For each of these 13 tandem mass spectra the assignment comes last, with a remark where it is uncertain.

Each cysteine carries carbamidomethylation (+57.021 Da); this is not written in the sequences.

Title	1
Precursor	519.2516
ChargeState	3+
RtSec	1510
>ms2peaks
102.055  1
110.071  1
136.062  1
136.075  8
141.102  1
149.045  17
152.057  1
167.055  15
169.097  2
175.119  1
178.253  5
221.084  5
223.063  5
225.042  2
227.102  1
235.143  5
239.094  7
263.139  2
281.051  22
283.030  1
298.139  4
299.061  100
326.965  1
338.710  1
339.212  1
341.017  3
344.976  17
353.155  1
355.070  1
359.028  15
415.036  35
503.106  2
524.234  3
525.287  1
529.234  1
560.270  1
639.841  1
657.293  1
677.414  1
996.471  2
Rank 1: VYPAEPELQSHQAS
Confidence in the match: 0.80
Peak annotations:
ion	m/z
imm. Y	136.075
a2	235.143
y9	996.471
b2	263.139
imm. H	110.071
y6	657.293
imm. E	102.055
y5	529.234
b5	560.270

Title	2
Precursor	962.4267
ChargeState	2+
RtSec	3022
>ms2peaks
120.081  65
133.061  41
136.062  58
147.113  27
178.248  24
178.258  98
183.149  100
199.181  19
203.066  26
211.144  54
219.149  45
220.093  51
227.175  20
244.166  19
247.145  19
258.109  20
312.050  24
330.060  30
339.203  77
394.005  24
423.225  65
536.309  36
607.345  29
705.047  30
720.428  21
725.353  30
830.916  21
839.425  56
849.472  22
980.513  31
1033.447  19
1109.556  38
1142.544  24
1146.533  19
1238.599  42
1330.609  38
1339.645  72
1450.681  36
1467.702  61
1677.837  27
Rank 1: LLEDGEDFNLGDALDSSN
Confidence in the match: 0.90
PTMs: none | Molecular formula: C80H122N20O35 | Bonds covered: 5 of 17 | Order not fixed by the main ion series: E3-N9, G11-S16
Peak annotations:
ion	m/z
imm. F	120.081
y2	220.093
y1	133.061
y2-NH3	203.066
b2	227.175
b9	1033.447
b10	1146.533
a2	199.181

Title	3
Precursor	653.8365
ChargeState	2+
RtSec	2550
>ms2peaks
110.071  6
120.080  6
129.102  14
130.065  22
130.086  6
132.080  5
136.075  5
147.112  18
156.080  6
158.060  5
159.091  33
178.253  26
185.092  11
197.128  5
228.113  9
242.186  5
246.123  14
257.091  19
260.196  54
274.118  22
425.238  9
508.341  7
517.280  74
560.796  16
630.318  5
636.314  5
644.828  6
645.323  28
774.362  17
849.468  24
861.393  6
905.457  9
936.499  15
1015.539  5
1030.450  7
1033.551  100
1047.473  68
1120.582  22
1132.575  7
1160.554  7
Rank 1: WSPSPLIEDLK plus a sodium ion in place of a proton (+21.982 Da), site not determined
Confidence in the match: 0.90
Peak annotations:
ion	m/z
y9	1033.551
y9 2+	517.280
b9	1047.473
y2	260.196
imm. W	159.091
precursor-NH3 2+	645.323
y7	849.468
y10	1120.582
b2	274.118
y1	147.112
y10 2+	560.796
y8	936.499
y1-H2O	129.102
a2	246.123
int. SP	185.092
y7 2+	425.238
b10	1160.554
precursor-H2O 2+	644.828
y1-NH3	130.086
y2-H2O	242.186
y9-H2O	1015.539

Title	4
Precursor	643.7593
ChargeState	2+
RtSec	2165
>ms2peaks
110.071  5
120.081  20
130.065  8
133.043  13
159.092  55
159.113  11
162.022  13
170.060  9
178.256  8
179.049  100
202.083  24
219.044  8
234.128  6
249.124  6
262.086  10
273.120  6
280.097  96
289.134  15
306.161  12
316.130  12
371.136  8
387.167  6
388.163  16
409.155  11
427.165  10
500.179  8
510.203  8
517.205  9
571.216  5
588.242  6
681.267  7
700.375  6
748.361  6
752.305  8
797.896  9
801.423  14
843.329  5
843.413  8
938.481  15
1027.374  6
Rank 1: SNWEAGNTFTC
Confidence in the match: 0.99
PTMs: only the fixed ones | Molecular formula: C54H75N15O20S | Bonds covered: 7 of 10 | Order not fixed by the main ion series: S1-N2, G6-T8
Peak annotations:
ion	m/z
y1	179.049
y2	280.097
imm. W	159.092
b2	202.083
imm. F	120.081
b3	388.163
imm. C(cam)	133.043
int. WE	316.130
y3-H2O	409.155
y3	427.165
y2-H2O	262.086
b4	517.205
y7-H2O	752.305
b4-NH3	500.179
b3-NH3	371.136
y4-H2O	510.203
y6-H2O	681.267
int. WEA	387.167
int. TF	249.124
int. GNT	273.120
b5	588.242
b5-NH3	571.216
b8-NH3	843.329

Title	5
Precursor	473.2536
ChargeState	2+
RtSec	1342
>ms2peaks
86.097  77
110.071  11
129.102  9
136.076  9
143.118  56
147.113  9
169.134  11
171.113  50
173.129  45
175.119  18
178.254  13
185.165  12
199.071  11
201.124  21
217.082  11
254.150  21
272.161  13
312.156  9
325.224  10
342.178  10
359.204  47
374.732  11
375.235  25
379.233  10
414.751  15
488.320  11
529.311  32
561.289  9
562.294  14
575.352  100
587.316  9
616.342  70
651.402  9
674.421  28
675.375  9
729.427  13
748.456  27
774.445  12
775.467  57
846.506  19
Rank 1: ESISGIPSR
Confidence in the match: 0.99
PTMs: none | Molecular formula: C39H68N12O15 | Bonds covered: 5 of 8 | Order not fixed by the main ion series: E1-S2, G5-I6, P7-S8
Peak annotations:
ion	m/z
imm. L/I	86.097
y6	616.342
y3	359.204
y5	529.311
y1	175.119
y7	729.427
b2-H2O	199.071
b2	217.082
y3-NH3	342.178
b3-H2O	312.156

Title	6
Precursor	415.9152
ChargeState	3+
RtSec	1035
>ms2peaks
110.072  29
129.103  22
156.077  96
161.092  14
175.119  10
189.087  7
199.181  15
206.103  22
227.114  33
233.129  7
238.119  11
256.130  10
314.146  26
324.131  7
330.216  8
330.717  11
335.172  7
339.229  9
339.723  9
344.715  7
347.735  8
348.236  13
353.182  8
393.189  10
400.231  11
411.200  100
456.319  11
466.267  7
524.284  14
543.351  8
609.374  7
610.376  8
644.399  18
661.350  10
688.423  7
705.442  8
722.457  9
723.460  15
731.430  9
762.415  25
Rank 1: KKPPGTLLPSAH
Confidence in the match: 0.99
PTMs: none | Molecular formula: C57H96N16O15 | Bonds covered: 7 of 11 | Order not fixed by the main ion series: P3-T6
Peak annotations:
ion	m/z
y4	411.200
y1	156.077
y2	227.114
imm. H	110.072
y3	314.146
b2 2+	129.103
y4 2+	206.103
y5	524.284
int. PGT-H2O	238.119
y4-H2O	393.189
int. PGT	256.130
b7	722.457
int. PPGT	353.182
b6	609.374
int. PPGTL	466.267

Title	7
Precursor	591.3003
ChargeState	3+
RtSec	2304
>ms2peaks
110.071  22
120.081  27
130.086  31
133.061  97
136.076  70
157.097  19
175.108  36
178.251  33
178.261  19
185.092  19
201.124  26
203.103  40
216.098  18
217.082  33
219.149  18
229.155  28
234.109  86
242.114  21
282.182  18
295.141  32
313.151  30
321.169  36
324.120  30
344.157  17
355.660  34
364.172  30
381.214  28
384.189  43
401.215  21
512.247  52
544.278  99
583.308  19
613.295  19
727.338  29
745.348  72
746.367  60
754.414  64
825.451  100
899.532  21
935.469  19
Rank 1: TTPPSVYPLAPGSAAQTN
Confidence in the match: 0.90
PTMs: none | Molecular formula: C78H122N20O27 | Bonds covered: 6 of 17 | Order not fixed by the main ion series: P3-V6, P8-A10, P11-Q16
Peak annotations:
ion	m/z
int. PPSVY	544.278
y1	133.061
y2	234.109
y8	745.348
imm. Y	136.076
b7	746.367
int. PGSAAQ	512.247
int. PGSAA	384.189
b2	203.103
a2	175.108
y2-NH3	217.082
int. APGS	313.151
y8-H2O	727.338
int. PPSV	381.214
int. PGS	242.114
b2-H2O	185.092
b6	583.308
y2-H2O	216.098
int. PLA	282.182
y3-H2O	344.157

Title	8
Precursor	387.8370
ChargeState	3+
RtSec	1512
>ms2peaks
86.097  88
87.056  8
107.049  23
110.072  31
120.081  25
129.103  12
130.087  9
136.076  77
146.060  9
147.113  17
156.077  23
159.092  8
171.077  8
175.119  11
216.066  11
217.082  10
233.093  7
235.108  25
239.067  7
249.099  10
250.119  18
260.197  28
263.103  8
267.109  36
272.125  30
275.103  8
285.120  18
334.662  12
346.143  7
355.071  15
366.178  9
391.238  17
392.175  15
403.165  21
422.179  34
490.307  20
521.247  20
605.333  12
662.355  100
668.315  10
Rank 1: NYTDFVHEH
Confidence in the match: 0.99
PTMs: none | Molecular formula: C52H68N14O17 | Bonds covered: 6 of 8 | Order not fixed by the main ion series: N1-T3
Peak annotations:
ion	m/z
imm. Y	136.076
y2-H2O	267.109
y3	422.179
imm. H	110.072
imm. F	120.081
y1	156.077
y4	521.247
a2	250.119
y2	285.120
y6 2+	392.175
y5 2+	334.662
y5	668.315
int. VHE	366.178
a1	87.056

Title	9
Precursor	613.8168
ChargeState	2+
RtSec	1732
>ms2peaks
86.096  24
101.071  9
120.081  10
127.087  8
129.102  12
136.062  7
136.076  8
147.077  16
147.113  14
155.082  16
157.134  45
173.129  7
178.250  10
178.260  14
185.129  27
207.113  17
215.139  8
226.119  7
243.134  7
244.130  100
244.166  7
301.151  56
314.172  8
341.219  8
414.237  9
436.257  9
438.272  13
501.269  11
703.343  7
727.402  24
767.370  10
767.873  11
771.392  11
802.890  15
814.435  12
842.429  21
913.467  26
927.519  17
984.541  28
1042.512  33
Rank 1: ALEAAN(-17.03)GELEVK
Confidence in the match: 0.35
Peak annotations:
ion	m/z
a2	157.134
y10	1042.512
b2	185.129
y9	913.467
imm. L/I	86.096
y8	842.429
y1	147.113
y1-H2O	129.102
y7	771.392
b3	314.172

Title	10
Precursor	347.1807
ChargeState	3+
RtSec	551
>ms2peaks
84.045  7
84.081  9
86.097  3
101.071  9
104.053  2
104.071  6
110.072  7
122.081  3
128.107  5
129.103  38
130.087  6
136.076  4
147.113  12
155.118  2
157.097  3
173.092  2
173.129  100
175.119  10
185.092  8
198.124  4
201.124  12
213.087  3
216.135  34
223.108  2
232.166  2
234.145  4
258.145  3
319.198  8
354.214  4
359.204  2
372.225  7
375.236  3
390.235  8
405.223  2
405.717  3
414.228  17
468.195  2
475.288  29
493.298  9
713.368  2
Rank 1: PDPTRNPSR
Confidence in the match: 0.45
Peak annotations:
ion	m/z
y7 2+	414.228
y1	175.119
a2	185.092
y7-NH3 2+	405.717
b2	213.087
y6-NH3	713.368
y7-H2O 2+	405.223
y3	359.204

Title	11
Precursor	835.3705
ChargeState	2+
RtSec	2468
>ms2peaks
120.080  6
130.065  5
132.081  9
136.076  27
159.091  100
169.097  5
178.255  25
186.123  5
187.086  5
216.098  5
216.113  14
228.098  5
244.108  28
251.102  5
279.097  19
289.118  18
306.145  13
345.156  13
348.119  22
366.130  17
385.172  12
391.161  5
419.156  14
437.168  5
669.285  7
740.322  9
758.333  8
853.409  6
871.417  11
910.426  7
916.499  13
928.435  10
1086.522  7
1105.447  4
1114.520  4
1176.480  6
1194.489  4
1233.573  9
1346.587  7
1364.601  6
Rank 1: YDSAPATDGSGTALGWT
Confidence in the match: 0.90
PTMs: none | Molecular formula: C72H104N18O28 | Bonds covered: 5 of 16 | Order not fixed by the main ion series: Y1-D2, P5-A13, L14-G15, W16-T17
Peak annotations:
ion	m/z
imm. W	159.091
int. GW	244.108
imm. Y	136.076
b3-H2O	348.119
b2	279.097
b3	366.130
b4-H2O	419.156
int. GW-CO	216.113
y3-H2O	345.156
y2	306.145
int. PATD	385.172
y13	1233.573
b15-H2O	1346.587
b15	1364.601
b13-H2O	1176.480
b4	437.168
int. AP	169.097
a2	251.102
b12-H2O	1105.447
b13	1194.489

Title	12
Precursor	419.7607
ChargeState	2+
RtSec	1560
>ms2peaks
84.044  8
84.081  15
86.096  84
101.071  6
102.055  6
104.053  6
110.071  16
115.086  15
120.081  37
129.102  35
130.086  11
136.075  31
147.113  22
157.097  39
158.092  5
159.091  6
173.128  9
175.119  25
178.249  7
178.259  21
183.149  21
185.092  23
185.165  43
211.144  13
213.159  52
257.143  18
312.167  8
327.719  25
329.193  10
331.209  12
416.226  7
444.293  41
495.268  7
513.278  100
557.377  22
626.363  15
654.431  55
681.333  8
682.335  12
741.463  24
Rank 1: VLIPSPGR
Confidence in the match: 0.99
PTMs: none | Molecular formula: C38H67N11O10 | Bonds covered: 5 of 7 | Order not fixed by the main ion series: V1-L2, P6-G7
Peak annotations:
ion	m/z
y5	513.278
imm. L/I	86.096
b2	213.159
a2	185.165
int. PS-CO	157.097
y1	175.119
int. PS	185.092
int. IP-CO	183.149
y5 2+	257.143
y6	626.363
int. IP	211.144
y3	329.193
y3-NH3	312.167
y5-H2O	495.268
y4	416.226
y1-NH3	158.092

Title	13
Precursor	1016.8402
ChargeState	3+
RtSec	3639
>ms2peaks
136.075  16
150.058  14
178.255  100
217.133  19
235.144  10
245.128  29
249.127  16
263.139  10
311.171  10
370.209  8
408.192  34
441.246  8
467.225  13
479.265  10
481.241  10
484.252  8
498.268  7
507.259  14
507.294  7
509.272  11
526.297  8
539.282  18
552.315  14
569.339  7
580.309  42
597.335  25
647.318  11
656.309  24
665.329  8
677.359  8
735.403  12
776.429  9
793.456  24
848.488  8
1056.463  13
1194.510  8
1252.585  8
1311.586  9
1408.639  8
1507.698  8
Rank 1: ALANAGVPVPNVLDLCEDSSVIGTPFYVM
Confidence in the match: 0.90
PTMs: only the fixed ones | Molecular formula: C136H214N32O43S2 | Bonds covered: 8 of 28 | Order not fixed by the main ion series: A1-N4, P8-V9, P10-T24, P25-Y27
Peak annotations:
ion	m/z
b7-NH3	580.309
int. PFY	408.192
b7	597.335
y5	656.309
b9	793.456
int. PNVLD	539.282
imm. Y	136.075
y2	249.127
y1	150.058
int. PFYV	507.259
b6-NH3	481.241
int. VPN	311.171
b9-NH3	776.429
b4	370.209
b8-NH3	677.359
b5	441.246
a7	569.339
b6	498.268
int. PVPNV	507.294

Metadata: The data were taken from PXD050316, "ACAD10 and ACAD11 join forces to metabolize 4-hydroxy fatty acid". The sample was prepared from Homo sapiens. The study examines how ACAD10 and ACAD11 metabolize 4-hydroxy fatty acids and how ACAD10 is internally cleaved during maturation. This dataset contains proteomic analysis of HA-tagged ACAD10 pulled down from HepG2 cells, used to map the internal cleavage site of ACAD10 by searching with trypsin or GluC (semi-specific) digestion settings. Recorded for this sample: material: cell lysate affinity pull-down; extract: anti-HA pull-down. Proteins were digested with trypsin. MS/MS on Orbitrap Fusion Lumos, fragmentation by HCD.